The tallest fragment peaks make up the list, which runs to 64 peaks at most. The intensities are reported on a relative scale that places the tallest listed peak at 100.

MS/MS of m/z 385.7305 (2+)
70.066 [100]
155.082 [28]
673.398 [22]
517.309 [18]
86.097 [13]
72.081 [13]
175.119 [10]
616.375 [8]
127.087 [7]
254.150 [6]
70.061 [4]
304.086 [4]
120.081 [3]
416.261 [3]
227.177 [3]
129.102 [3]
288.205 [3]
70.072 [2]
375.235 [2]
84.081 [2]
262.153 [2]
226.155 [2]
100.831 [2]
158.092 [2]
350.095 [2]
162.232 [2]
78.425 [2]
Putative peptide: PGVTQLR
Reliability: 0.99
Other contenders: none close
Chemical formula: C33H59N11O10; Theoretical neutral mass: 769.4446 Da; Precursor error: +2.3 ppm; Explained intensity: 88%; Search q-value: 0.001; Neutral mass: 769.446 Da; Termini: one end was not made by the enzyme; Order taken from the database: none
Fragment assignments: immonium P (70.066); b2 (155.082); y6 (673.398); y4 (517.309); immonium L/I (86.097); immonium V (72.081); y1 (175.119); y5 (616.375); a2 (127.087); b3 (254.150); y3 (416.261); y2 (288.205); a3 (226.155); y1-NH3 (158.092)

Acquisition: The material is from Maribacter sp. MAR_2009_72. Sample details: strain: MAR_2009_72 (DSM 29384); material: cells; medium: HaHa_100V with 0.3 g/L casamino acids; treatment: galactose; dose: 2 g/L; time: harvest at OD600 0.25. The protease used was trypsin. These are HCD spectra acquired on Q Exactive HF.